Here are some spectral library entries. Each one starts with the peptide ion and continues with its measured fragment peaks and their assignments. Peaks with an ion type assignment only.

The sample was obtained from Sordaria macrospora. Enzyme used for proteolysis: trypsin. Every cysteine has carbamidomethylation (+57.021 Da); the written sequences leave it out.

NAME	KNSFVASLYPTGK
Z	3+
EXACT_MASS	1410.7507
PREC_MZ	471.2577
M/Z, intensity, annotation
120.081, 113, Imm-F
129.102, 226, y1-18
130.086, 49, y1-17
136.076, 475, Imm-Y
147.113, 112, y1
171.113, 38, int VA
173.129, 150, int SL-28
186.123, 35, y2-18
199.108, 48, int PT
201.123, 48, int SL
201.621, 77, y4^2
204.134, 209, y2
243.144, 56, b2
283.153, 50, y5^2
287.171, 35, y3-18
305.181, 169, y3
330.177, 36, b3
349.149, 66, int NSF
384.224, 208, y4-18
385.210, 38, y4-17
402.234, 1000, y4
459.236, 44, b4-18
460.217, 69, b4-17
477.245, 263, b4
547.290, 74, y5-18
558.300, 38, b5-18
565.297, 522, y5
576.314, 270, b5
647.355, 110, b6
716.375, 131, b7-18
717.359, 26, b7-17
734.383, 156, b7
765.415, 224, y7
829.452, 69, b8-18
836.447, 66, y8
847.469, 82, b8
$$$$
How sure: 99%

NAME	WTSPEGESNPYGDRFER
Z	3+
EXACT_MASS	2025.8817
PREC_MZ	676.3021
M/Z, intensity, annotation
157.097, 85, int SP-28
159.091, 629, Imm-W
175.119, 207, y1
185.092, 83, int SP
199.108, 76, int PE-28
227.102, 107, int PE
260.139, 149, a2
270.123, 195, b2-18
288.135, 150, b2
304.167, 85, y2
357.155, 332, b3-18
413.168, 39, int PEGE
451.229, 52, y3
551.583, 141, y14^3
607.329, 169, y4
762.353, 40, y6-17
769.833, 65, y13-17^2
778.343, 237, y13^2
818.366, 142, y14-17^2
826.870, 582, y14^2
861.374, 38, y15-18^2
861.877, 148, y15-17^2
862.367, 75, b15^2
870.385, 521, y15^2
920.902, 158, y16^2
1022.482, 146, y8-17
1039.493, 265, y8
1240.572, 578, y10
1369.610, 69, y11
1426.632, 1000, y12
1537.656, 279, y13-18
$$$$
How sure: 99%

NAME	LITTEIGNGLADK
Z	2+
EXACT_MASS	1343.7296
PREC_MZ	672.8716
M/Z, intensity, annotation
129.102, 57, y1-18
130.086, 37, y1-17
147.113, 72, y1
175.107, 71, int TT-28
185.092, 110, int TT-18
197.129, 223, int IT-18
199.181, 1000, a2
203.102, 85, int TT
215.139, 69, int IT
227.175, 387, b2
231.097, 43, int TE
243.134, 35, int EI
262.140, 80, y2
310.212, 42, b3-18
314.135, 112, int TTE-18
328.222, 96, b3
332.145, 73, int TTE
333.178, 118, y3
344.183, 19, int TEI
411.259, 53, b4-18
445.228, 65, int ITTE
446.261, 24, y4
503.281, 119, y5
540.297, 72, b5-18
558.310, 29, b5
617.326, 102, y6
657.314, 26, y7-17
787.430, 518, y8
898.460, 73, y9-18
899.451, 17, y9-17
916.472, 356, y9
999.510, 18, y10-18
1017.521, 349, y10
1118.567, 989, y11
$$$$
How sure: 99%

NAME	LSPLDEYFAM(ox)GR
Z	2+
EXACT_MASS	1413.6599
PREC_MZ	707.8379
M/Z, intensity, annotation
120.081, 154, Imm-F
136.076, 76, Imm-Y
157.097, 29, int SP-28
167.081, 34, int SP-18
173.128, 149, a2
175.119, 61, y1
183.149, 625, int PL-28
185.092, 64, int SP
201.123, 108, b2
211.144, 261, int PL
229.119, 23, int LD
232.141, 80, y2
245.076, 21, int DE
280.166, 73, b3-18
298.176, 33, b3
326.171, 349, int PLD
379.176, 69, y3
386.213, 57, y4-64
408.138, 22, int DEY
413.201, 24, int SPLD
450.214, 173, y4
455.213, 169, int PLDE
533.282, 154, y5-64
575.777, 36, y10-64^2
597.283, 342, y5
607.778, 220, y10^2
618.273, 54, int PLDEY
696.347, 219, y6-64
760.344, 405, y6
825.384, 203, y7-64
871.380, 27, y7-18
889.383, 308, y7
940.415, 645, y8-64
986.411, 32, y8-18
1004.415, 1000, y8
1053.496, 181, y9-64
1099.484, 19, y9-18
1117.495, 302, y9
1150.559, 174, y10-64
1214.540, 140, y10
$$$$
How sure: 99%

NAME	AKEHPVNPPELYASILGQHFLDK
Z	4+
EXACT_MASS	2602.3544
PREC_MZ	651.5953
M/Z, intensity, annotation
197.129, 105, int PV
227.102, 180, int PE
262.140, 133, y2
311.171, 193, b3-18
324.155, 126, int PPE
340.185, 168, int PEL
437.234, 278, b8^2
466.240, 429, b4
522.291, 199, y4
550.277, 116, b10^2
659.353, 276, y5
662.366, 156, b6
696.373, 176, y12^2
758.379, 371, b7-18
776.404, 951, b7
808.429, 106, y14-18^2
844.432, 1000, y7
865.962, 214, y15^2
914.488, 282, y16^2
957.514, 832, y8
1070.591, 132, y9
1099.543, 117, b10
1157.635, 325, y10
1212.642, 203, b11
1228.663, 469, y11
1391.705, 134, y12
1827.962, 466, y16
$$$$
How sure: 99%

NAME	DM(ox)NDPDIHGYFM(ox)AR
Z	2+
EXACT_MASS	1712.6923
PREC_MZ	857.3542
M/Z, intensity, annotation
175.119, 144, y1
199.071, 93, b2-64
213.087, 182, int DP
230.078, 77, int ND
246.156, 72, y2
251.150, 67, int IH
263.070, 383, b2
313.112, 93, b3-64
326.171, 73, int PDI
377.112, 134, b3
393.190, 49, y3
428.141, 172, b4-64
449.204, 174, y7^2
463.230, 106, int PDIH
474.128, 54, b4-18
475.111, 75, b4-17
476.260, 145, y4-64
492.139, 371, b4
505.751, 169, y8^2
540.264, 141, y4
579.787, 521, y10-64^2
602.779, 133, y10-18^2
611.787, 978, y10^2
639.326, 113, y5-64
669.309, 68, y11^2
696.345, 648, y6-64
703.320, 124, y5
726.320, 96, y12^2
760.346, 977, y6
817.298, 124, b7
825.354, 987, precursor-64^2
833.404, 849, y7-64
848.360, 52, precursor-18^2
848.848, 87, precursor-17^2
890.365, 201, b8-64
897.400, 919, y7
946.486, 378, y8-64
954.355, 124, b8
1010.491, 327, y8
1125.508, 85, y9
1158.567, 1000, y10-64
1222.565, 844, y10
1337.575, 54, y11
1387.641, 87, y12-64
$$$$
How sure: 99%